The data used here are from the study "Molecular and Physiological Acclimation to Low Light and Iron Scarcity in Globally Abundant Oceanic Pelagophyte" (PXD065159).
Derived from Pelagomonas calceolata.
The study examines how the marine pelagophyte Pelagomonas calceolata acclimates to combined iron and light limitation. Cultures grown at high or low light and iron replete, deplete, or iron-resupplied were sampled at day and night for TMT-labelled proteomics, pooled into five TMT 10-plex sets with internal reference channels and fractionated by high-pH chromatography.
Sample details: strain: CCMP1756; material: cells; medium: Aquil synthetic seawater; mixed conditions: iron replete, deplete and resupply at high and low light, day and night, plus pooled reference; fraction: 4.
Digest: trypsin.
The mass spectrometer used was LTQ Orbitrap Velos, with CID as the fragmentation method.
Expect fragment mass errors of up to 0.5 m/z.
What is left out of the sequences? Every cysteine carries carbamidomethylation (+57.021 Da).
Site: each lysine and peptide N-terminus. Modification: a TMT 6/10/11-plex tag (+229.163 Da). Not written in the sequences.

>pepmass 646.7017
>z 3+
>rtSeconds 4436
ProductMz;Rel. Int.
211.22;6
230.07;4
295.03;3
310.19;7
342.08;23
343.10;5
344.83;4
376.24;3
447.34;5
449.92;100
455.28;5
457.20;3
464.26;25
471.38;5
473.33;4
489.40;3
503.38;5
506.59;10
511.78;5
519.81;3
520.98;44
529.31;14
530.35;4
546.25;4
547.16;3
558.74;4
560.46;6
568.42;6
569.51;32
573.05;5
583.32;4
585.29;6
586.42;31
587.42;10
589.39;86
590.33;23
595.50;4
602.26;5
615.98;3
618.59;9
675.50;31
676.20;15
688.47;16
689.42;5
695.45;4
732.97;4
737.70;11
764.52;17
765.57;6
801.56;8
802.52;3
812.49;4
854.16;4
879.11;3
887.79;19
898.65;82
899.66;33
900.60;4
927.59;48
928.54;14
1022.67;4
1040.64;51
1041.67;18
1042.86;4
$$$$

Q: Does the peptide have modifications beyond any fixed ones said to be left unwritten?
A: No.

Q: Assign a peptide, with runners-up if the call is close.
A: GALDPEDLPLVPLFGR - 99%

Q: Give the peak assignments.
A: 589.39 (y5), 688.47 (y6), 344.83 (y6^2), 801.56 (y7), 898.65 (y8), 449.92 (y8^2), 506.59 (y9^2), 471.38 (b3), 586.42 (b4), 812.49 (b6), 927.59 (b7), 464.26 (b7^2), 1040.64 (b8), 520.98 (b8^2), 569.51 (b9^2), 675.50 (b11^2), 854.16 (b14^2), 568.42 (b4-H2O), 587.42 (b4 M+1), 590.33 (y5 M+1), 689.42 (y6 M+1), 802.52 (y7 M+1), 899.66 (y8 M+1), 928.54 (b7 M+1), 1041.67 (b8 M+1)